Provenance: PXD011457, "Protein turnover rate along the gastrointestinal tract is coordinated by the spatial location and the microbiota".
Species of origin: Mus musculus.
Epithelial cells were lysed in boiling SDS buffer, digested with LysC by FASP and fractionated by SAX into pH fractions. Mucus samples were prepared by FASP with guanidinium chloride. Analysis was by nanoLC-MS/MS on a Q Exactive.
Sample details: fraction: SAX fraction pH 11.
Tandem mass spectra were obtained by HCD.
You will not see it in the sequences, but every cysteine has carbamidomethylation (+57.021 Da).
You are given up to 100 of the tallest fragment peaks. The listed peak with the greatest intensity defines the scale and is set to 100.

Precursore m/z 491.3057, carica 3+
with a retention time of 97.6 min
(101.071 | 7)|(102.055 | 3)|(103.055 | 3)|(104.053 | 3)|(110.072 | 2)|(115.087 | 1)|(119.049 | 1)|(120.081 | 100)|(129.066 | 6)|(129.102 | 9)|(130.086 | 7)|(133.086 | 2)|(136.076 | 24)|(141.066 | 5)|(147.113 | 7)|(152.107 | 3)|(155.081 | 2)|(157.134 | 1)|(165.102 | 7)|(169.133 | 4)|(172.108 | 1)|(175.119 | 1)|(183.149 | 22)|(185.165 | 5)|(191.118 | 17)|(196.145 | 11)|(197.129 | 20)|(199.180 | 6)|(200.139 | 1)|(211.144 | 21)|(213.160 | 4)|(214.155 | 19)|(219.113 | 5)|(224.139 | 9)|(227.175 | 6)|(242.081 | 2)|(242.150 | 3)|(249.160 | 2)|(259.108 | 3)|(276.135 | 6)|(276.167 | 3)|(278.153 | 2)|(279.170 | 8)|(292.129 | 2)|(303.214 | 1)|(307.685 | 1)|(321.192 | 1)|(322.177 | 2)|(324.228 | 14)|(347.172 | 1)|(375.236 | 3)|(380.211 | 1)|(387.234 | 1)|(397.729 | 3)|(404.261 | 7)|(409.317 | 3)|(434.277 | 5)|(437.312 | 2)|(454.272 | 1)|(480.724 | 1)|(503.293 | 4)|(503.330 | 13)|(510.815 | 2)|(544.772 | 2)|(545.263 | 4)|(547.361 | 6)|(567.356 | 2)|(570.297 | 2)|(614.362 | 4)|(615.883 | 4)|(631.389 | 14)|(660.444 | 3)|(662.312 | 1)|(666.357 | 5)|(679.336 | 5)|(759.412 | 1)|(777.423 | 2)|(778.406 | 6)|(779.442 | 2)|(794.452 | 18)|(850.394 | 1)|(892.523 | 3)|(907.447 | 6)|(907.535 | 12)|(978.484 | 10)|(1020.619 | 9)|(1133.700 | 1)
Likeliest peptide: QLPLLLYQVTRK
Probability correct: 0.99
PTMs: none
Monoisotopic mass: 1470.8922 Da
Error: +2.1 ppm
Backbone bonds with an ion: 10 of 11
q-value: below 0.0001
Taxon: Mus musculus
Observed mass: 1470.895 Da
Order not fixed by the main ion series: Q1-L2
Fragment assignments: 101.07 (a1), 129.10 (y1-H2O), 130.09 (y1-NH3), 136.08 (Y immonium), 147.11 (y1), 214.16 (a2), 224.14 (b2-H2O), 242.15 (b2), 303.21 (y2), 307.69 (y5-NH3^2), 321.19 (b3-H2O), 322.18 (b3-NH3), 324.23 (int LPL), 387.23 (y3-NH3), 397.73 (y6^2), 404.26 (y3), 434.28 (b4-H2O), 437.31 (int LPLL), 454.27 (y7^2), 503.33 (y4), 510.82 (y8^2), 547.36 (b5-H2O), 567.36 (y9^2), 614.36 (y5-NH3), 615.88 (y10^2), 631.39 (y5), 660.44 (b6-H2O), 777.42 (y6-NH3), 794.45 (y6), 907.54 (y7), 1020.62 (y8), 1133.70 (y9)
Likely also present: FAFQAEVNRMMK [z=3] - 219.11 (b2), 278.15 (y2), 679.34 (y5), 778.41 (y6), 907.45 (y7), 978.48 (y8)